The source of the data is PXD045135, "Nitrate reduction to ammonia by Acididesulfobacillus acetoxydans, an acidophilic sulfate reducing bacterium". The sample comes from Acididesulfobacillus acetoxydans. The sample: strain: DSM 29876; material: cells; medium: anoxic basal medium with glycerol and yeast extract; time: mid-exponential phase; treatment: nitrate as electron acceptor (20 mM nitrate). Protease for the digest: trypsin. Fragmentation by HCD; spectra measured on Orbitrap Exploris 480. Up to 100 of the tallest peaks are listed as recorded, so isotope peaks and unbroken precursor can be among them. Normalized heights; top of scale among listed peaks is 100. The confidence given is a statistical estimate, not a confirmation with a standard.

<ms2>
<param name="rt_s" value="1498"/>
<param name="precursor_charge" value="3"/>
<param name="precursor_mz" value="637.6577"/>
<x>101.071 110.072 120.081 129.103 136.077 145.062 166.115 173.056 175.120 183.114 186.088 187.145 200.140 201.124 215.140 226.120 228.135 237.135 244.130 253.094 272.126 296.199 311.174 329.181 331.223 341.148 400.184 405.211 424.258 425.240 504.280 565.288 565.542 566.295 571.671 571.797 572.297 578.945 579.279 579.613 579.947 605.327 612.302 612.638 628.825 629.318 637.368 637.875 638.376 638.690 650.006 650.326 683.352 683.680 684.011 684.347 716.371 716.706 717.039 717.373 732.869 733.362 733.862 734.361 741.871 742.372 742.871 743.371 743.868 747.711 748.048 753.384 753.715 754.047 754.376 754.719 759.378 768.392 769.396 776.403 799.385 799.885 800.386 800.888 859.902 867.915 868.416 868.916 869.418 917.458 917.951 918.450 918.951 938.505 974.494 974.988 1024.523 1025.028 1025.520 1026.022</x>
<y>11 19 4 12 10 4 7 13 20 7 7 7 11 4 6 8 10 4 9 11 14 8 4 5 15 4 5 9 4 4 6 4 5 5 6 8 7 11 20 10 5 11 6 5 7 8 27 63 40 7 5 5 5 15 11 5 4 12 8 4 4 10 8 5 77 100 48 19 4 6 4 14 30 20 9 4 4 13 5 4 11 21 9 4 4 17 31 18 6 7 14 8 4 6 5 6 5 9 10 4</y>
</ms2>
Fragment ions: 129.103 is y1-H2O, 136.077 is imm. Y, 186.088 is b2, 244.130 is y5-NH3^2+, 405.211 is y4, 504.280 is y5, 605.327 is y6, 768.392 is y7, 769.396 is y7 isotope, 868.416 is b9-H2O, 869.418 is b9-H2O isotope, 938.505 is y9
Proposed sequence: ANAESVINSSGLYTVSNGK (probable, 90%)
Chemical formula: C80H131N23O31
Share of listed intensity explained: 11%
Protein's organism: Acididesulfobacillus acetoxydans
Stretches of unproven order: A1-N2, A3-S10, G11-L12, S16-K19